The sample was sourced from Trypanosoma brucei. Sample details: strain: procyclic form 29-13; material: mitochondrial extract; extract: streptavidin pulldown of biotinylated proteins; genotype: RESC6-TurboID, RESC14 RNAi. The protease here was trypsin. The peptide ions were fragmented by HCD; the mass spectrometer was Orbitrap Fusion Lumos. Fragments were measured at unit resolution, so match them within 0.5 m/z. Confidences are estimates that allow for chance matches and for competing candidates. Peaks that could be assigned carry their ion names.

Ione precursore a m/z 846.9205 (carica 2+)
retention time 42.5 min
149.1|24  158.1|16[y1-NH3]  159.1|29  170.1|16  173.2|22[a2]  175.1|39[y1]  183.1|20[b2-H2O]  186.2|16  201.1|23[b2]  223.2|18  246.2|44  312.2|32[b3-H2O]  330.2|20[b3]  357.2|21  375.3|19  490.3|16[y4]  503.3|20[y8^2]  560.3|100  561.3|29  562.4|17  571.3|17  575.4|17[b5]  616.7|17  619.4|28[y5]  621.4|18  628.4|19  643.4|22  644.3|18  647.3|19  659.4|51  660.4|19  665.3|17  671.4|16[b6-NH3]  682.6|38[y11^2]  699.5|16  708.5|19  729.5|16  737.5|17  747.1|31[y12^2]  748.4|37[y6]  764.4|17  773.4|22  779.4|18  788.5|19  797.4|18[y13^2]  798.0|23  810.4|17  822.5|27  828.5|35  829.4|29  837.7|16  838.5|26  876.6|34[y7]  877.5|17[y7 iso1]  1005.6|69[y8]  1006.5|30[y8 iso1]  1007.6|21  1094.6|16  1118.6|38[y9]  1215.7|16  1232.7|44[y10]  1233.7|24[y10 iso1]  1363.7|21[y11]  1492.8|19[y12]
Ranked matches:
  VTEMNIEKEELAMR: 0.99
Mods: none
Molecular formula: C70H121N19O25S2
Precursor error: +2.5 ppm
Share of listed intensity explained: 43%
From protein: Mitochondrial intermediate peptidase, putative (Tb10.6k15.0490, Q389Z4)
Residues: 192-205
Protein's organism: Trypanosoma brucei